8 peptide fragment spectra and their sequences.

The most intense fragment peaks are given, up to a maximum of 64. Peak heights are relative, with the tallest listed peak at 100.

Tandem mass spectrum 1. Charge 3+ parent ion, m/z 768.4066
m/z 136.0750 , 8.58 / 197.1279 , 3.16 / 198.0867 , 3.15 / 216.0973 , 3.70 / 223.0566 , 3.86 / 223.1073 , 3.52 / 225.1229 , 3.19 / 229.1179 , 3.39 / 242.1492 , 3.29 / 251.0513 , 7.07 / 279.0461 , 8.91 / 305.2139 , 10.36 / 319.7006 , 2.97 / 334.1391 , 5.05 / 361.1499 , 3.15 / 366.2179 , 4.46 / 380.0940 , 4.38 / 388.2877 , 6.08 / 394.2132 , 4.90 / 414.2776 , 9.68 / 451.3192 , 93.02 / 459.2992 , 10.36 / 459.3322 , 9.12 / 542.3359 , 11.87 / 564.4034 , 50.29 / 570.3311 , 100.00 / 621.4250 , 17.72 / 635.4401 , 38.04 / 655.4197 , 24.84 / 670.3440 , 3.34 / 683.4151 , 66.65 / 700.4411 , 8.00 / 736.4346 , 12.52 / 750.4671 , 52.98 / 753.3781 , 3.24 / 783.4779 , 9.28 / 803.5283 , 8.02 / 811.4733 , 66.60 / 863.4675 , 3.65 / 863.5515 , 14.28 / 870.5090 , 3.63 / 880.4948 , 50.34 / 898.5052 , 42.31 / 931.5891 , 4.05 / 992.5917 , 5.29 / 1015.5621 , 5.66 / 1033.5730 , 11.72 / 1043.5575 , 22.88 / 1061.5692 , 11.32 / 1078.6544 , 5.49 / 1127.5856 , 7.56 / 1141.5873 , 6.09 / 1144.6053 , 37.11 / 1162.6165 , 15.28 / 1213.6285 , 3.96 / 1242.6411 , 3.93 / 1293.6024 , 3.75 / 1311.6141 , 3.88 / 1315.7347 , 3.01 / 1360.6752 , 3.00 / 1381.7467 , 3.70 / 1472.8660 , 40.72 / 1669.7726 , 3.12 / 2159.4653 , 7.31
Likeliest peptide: [+304.2071]-HQIQSYTC[+45.9877]EIDALK[+304.2071] (high, 90%)
Neutral mass: 2302.198 Da
Matched peaks: y1 at 451.32, y2 at 564.40, y3 at 635.44, y4 at 750.47, y5 at 863.55, y6 at 992.59, y7 at 1141.59, y8 at 1242.64, b2 at 570.33, b3 at 683.42, b4 at 811.47, b5 at 898.51, b6 at 1061.57, b7 at 1162.62, b8 at 1311.61, b5-18 at 880.49, b6-18 at 1043.56, b7-18 at 1144.61, b8-18 at 1293.60, a1 at 414.28, a2 at 542.34, a3 at 655.42, a4 at 783.48, a5 at 870.51, a6 at 1033.57, internal QS-18 at 198.09, internal QS at 216.10, internal TC[+45.9877]-28 at 223.06, internal ID at 229.12, internal QI at 242.15, internal TC[+45.9877] at 251.05, internal C[+45.9877]E at 279.05, internal TC[+45.9877]E at 380.09, immonium Y at 136.08, whole tag at 305.21

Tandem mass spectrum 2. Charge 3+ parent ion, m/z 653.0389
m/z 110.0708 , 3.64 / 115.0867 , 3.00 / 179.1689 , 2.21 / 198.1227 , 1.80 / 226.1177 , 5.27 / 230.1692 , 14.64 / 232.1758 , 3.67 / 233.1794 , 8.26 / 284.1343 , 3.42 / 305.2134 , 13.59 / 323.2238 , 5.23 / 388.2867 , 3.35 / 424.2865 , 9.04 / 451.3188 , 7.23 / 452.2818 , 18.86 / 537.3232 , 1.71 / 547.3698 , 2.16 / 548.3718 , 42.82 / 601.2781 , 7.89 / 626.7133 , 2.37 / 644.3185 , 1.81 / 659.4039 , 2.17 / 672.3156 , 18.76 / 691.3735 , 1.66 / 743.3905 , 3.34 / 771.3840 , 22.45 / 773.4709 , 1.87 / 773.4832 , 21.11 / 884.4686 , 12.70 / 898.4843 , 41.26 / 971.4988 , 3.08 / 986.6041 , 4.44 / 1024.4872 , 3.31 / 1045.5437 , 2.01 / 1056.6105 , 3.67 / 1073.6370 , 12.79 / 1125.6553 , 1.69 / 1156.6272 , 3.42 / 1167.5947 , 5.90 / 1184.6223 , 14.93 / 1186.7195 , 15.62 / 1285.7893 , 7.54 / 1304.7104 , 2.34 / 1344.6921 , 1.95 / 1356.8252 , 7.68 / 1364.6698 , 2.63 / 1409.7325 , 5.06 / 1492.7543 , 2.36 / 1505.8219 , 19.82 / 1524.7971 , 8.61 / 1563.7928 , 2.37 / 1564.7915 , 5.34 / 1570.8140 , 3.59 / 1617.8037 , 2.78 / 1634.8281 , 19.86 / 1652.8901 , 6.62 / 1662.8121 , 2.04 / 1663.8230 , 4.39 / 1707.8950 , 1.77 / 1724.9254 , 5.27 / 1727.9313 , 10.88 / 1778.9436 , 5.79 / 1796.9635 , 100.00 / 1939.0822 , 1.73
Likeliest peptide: [+304.2071]-FC[+45.9877]AVISGRPQPK[+304.2071] (high, 90%)
Neutral mass: 1956.095 Da
Matched peaks: y1 at 451.32, y2 at 548.37, y4 at 773.48, y6 at 986.60, y7 at 1073.64, y7^2+ at 537.32, y8 at 1186.72, y9 at 1285.79, y10 at 1356.83, y11 at 1505.82, b1 at 452.28, b2 at 601.28, b3 at 672.32, b4 at 771.38, b5 at 884.47, b6 at 971.50, b8 at 1184.62, b10 at 1409.73, y3-17 at 659.40, y7-17 at 1056.61, b8-17 at 1167.59, a1 at 424.29, a3 at 644.32, a4 at 743.39, a8 at 1156.63, internal PQ-28 at 198.12, internal PQ at 226.12, whole tag at 305.21

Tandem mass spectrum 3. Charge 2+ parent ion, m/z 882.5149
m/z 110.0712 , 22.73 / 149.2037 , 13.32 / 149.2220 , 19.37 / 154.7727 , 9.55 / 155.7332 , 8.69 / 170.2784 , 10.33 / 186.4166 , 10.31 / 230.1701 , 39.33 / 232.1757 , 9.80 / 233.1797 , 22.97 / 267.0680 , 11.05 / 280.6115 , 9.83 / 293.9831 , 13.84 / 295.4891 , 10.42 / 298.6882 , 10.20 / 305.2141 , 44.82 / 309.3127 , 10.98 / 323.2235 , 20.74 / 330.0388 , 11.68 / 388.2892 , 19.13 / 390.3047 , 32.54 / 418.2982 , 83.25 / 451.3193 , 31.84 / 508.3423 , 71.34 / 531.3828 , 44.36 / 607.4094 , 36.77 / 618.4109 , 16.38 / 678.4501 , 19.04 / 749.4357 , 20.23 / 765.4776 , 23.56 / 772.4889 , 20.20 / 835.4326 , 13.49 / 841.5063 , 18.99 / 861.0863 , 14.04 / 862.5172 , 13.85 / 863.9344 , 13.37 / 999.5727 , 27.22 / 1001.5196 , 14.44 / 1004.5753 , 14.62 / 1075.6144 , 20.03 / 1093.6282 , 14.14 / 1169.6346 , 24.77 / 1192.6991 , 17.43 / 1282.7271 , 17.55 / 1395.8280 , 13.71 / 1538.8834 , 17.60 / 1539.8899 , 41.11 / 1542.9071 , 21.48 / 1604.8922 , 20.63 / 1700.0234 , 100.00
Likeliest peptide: [TMTpro]-LLSM[Oxidation]AYSAVGK[TMTpro] (very high, 99%)
Calculated mass: 1763.0148 Da; Error: +0.2 ppm; Bond coverage: 9 of 10; Neutral mass: 1763.015 Da
Matched peaks: y1 at 451.32, y2 at 508.34, y3 at 607.41, y4 at 678.45, y5 at 765.48, y7 at 999.57, b1 at 418.30, b2 at 531.38, b3 at 618.41, y10-64 at 1282.73, b5-64 at 772.49, a1 at 390.30, whole tag at 305.21

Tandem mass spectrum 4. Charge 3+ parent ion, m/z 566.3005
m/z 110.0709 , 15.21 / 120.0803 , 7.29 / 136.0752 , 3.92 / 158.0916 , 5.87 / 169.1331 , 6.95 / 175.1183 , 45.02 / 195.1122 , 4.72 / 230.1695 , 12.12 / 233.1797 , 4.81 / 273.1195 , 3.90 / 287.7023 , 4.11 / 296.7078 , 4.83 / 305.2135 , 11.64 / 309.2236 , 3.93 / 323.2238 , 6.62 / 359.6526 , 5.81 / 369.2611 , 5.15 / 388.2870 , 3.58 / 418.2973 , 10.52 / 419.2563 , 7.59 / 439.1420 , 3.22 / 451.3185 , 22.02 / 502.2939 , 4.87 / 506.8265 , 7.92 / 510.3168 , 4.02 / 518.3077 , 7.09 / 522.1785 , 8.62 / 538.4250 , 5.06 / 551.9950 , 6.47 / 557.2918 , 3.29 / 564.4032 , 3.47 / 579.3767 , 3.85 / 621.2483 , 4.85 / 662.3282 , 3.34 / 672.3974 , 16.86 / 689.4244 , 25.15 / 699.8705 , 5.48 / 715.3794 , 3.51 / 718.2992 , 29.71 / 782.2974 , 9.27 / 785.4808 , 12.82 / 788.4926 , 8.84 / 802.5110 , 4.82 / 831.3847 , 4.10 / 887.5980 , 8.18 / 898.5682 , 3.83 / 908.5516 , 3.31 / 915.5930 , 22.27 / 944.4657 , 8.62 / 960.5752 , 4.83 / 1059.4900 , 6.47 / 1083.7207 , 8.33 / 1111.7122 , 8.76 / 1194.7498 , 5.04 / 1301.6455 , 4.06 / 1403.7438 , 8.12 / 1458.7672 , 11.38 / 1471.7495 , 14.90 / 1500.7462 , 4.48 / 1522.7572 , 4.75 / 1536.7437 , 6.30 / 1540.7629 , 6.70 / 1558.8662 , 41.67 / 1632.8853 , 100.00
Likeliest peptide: [+304.2071]-IRDLLPVM[+15.9949]C[+45.9877]DR (high, 90%)
Neutral mass: 1695.880 Da
Matched peaks: y1 at 175.12, y3 at 439.14, y6 at 782.30, b1 at 418.30, b2^2+ at 287.70, b3 at 689.42, b4 at 802.51, b5 at 915.59, b6^2+ at 506.83, b7 at 1111.71, b10 at 1522.76, y1-17 at 158.09, y2-17 at 273.12, y4-64 at 522.18, y5-64 at 621.25, y6-64 at 718.30, y7-64 at 831.38, y8-64 at 944.47, y9-64 at 1059.49, b3-17 at 672.40, b4-17 at 785.48, b5-17 at 898.57, b8-64 at 1194.75, b10-64 at 1458.77, a5 at 887.60, a7 at 1083.72, whole tag at 305.21

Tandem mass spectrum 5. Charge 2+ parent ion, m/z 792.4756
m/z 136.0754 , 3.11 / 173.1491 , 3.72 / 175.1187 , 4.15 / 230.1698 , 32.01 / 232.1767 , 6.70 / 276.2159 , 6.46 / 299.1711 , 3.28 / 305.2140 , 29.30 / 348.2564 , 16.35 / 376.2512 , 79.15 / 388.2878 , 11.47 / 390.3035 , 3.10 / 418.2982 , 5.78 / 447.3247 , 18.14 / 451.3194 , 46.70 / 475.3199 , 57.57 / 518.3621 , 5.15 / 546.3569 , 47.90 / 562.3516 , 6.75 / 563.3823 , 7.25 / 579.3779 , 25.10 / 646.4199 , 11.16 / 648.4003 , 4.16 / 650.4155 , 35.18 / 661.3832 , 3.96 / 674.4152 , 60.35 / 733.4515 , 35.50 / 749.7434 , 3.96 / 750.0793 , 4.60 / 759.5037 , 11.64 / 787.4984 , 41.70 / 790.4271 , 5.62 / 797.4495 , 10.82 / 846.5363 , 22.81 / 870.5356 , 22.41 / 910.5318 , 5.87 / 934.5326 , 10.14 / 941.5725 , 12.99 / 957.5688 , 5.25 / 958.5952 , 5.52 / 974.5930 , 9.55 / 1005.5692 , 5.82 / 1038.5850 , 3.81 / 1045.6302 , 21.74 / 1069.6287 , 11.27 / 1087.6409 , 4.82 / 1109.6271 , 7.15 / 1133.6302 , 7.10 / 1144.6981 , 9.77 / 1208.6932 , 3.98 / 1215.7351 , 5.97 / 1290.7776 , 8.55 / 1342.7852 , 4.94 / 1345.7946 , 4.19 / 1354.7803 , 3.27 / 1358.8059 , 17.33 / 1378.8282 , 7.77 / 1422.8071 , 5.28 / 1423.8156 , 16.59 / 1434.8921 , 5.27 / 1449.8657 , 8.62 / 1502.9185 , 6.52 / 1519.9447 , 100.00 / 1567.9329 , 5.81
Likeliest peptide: [TMTpro]-AVAQLM[Oxidation]AQK[TMTpro] (very high, 99%)
Calculated mass: 1582.9362 Da; Error: +0.3 ppm; Bond coverage: 8 of 8; Neutral mass: 1582.937 Da
Matched peaks: y1 at 451.32, y2 at 579.38, y3 at 650.42, y4 at 797.45, y5 at 910.53, y6 at 1038.59, y7 at 1109.63, y8 at 1208.69, b1 at 376.25, b2 at 475.32, b3 at 546.36, b4 at 674.42, b5 at 787.50, b6 at 934.53, b7 at 1005.57, b8 at 1133.63, y2-17 at 562.35, y4-64 at 733.45, y5-64 at 846.54, y6-64 at 974.59, y7-64 at 1045.63, y8-64 at 1144.70, b6-64 at 870.54, b7-64 at 941.57, b8-64 at 1069.63, a1 at 348.26, a2 at 447.32, a3 at 518.36, a4 at 646.42, a5 at 759.50, internal VAQ at 299.17, whole tag at 305.21

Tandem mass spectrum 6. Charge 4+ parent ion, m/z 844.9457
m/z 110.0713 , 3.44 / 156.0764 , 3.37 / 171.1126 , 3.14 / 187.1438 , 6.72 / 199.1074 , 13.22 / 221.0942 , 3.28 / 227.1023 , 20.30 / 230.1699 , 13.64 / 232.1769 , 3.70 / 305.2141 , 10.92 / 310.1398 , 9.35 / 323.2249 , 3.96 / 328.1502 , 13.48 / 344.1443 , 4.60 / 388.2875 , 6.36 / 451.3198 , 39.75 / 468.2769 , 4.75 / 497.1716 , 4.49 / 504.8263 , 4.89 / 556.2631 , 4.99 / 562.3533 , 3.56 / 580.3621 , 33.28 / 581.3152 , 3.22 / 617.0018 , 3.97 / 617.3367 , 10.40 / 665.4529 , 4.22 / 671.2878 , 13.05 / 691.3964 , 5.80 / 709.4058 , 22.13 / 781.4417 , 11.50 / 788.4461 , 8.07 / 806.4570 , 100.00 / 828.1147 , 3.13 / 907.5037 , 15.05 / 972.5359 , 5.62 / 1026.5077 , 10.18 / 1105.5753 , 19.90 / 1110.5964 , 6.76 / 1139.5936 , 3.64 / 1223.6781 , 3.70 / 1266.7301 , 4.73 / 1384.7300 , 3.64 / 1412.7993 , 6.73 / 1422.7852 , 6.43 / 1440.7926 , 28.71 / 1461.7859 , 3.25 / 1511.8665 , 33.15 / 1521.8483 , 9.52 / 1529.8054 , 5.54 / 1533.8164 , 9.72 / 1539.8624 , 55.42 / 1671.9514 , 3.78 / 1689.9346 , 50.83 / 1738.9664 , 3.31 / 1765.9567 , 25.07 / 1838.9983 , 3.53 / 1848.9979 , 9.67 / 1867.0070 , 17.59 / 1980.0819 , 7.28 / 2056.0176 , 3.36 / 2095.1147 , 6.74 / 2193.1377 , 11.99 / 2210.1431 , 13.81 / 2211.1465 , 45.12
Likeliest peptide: [TMTpro]-K[TMTpro]RDEESSVPETIDDLM[Oxidation]TPEEK[TMTpro] (very high, 99%)
Calculated mass: 3375.7537 Da; Error: -0.0 ppm; Bond coverage: 14 of 20; Neutral mass: 3375.754 Da
Matched peaks: y1 at 451.32, y2 at 580.36, y3 at 709.41, y4 at 806.46, y5 at 907.50, b3^2+ at 504.83, b5 at 1266.73, b7 at 1440.79, b8 at 1539.86, b10 at 1765.96, b11 at 1867.01, b12 at 1980.08, b13 at 2095.11, b14 at 2210.14, b14^2+ at 1105.58, y2-18 at 562.35, y3-18 at 691.40, y4-18 at 788.45, b7-18 at 1422.79, b8-18 at 1521.85, b11-18 at 1849.00, a7 at 1412.80, a8 at 1511.87, a11 at 1839.00, internal TP-28 at 171.11, internal TP at 199.11, internal PE at 227.10, internal PET-18 at 310.14, internal PET at 328.15, internal IDD at 344.14, internal PETID at 556.26, internal PETIDD at 671.29, whole tag at 305.21

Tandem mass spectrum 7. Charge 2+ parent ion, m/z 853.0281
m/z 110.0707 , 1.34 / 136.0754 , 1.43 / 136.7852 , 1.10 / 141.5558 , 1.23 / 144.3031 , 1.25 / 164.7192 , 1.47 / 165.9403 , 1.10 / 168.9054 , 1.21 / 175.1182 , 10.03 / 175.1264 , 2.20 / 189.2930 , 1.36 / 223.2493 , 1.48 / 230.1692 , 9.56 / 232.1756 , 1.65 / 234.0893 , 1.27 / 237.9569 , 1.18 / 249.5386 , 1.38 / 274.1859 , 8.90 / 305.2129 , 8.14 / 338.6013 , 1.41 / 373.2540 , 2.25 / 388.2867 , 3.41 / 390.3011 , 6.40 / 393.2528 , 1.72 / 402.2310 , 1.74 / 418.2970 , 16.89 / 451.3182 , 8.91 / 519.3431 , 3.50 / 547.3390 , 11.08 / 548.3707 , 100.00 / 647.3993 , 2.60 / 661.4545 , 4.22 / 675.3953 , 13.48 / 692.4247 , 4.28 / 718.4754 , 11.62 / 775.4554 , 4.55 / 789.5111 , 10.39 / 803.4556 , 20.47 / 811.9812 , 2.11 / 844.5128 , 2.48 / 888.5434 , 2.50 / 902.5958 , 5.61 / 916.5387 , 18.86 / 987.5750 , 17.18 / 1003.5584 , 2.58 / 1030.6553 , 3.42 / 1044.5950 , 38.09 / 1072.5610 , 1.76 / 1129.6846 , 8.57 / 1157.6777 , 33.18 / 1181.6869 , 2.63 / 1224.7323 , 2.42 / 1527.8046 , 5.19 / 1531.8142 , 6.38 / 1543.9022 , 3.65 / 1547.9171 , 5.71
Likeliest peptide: [TMTpro]-LEQQLAGIPK[TMTpro] (very high, 99%)
Calculated mass: 1704.0431 Da; Error: -0.9 ppm; Bond coverage: 9 of 9; Neutral mass: 1704.042 Da
Matched peaks: y1 at 451.32, y2 at 548.37, y3 at 661.45, y4 at 718.48, y5 at 789.51, y6 at 902.60, y7 at 1030.66, b1 at 418.30, b2 at 547.34, b3 at 675.40, b4 at 803.46, b5 at 916.54, b6 at 987.58, b7 at 1044.60, b8 at 1157.68, a1 at 390.30, a2 at 519.34, a3 at 647.40, a4 at 775.46, a5 at 888.54, a8 at 1129.68, parent-17^2+ at 844.51, whole tag at 305.21

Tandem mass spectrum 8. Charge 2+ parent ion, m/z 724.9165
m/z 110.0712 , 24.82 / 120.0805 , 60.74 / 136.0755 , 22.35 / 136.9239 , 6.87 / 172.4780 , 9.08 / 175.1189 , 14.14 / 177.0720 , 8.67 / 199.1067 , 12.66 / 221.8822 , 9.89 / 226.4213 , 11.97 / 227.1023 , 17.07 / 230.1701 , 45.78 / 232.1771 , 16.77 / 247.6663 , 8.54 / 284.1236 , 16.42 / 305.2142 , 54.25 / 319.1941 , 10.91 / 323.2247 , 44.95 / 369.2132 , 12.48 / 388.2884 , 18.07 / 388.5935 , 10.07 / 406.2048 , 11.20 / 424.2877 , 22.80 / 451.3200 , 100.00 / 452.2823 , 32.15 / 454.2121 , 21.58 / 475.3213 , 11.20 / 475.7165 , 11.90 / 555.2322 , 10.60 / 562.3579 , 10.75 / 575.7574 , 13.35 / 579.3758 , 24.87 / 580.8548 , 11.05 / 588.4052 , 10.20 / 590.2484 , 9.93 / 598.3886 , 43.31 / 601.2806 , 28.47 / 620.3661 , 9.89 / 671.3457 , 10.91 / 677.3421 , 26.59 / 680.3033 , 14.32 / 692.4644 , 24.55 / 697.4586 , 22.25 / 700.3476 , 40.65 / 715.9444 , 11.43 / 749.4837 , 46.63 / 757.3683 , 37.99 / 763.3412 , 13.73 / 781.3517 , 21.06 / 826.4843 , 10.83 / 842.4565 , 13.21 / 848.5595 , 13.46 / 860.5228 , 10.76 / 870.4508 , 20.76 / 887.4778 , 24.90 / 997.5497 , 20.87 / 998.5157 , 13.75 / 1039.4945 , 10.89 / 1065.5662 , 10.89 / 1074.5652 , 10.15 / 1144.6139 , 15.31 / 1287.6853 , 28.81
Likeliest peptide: [+304.2071]-FC[+45.9877]VGLQK[+304.2071] (high, 90%)
Neutral mass: 1447.818 Da
Matched peaks: y1 at 451.32, y2 at 579.38, y3 at 692.46, y4 at 749.48, y5 at 848.56, y6 at 997.55, b1 at 452.28, b2 at 601.28, b3 at 700.35, b4 at 757.37, b5 at 870.45, b6 at 998.52, y2-17 at 562.36, a1 at 424.29, a5 at 842.46, immonium F at 120.08, whole tag at 305.21

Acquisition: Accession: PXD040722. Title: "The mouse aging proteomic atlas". Source organism: Mus musculus. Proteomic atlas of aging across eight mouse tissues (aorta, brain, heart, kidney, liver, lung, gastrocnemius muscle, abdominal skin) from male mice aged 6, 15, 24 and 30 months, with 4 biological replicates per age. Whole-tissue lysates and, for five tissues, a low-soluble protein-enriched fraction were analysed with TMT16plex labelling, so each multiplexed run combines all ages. The protein sample was treated with trypsin for digestion. Note that the instrument was Orbitrap Fusion Lumos.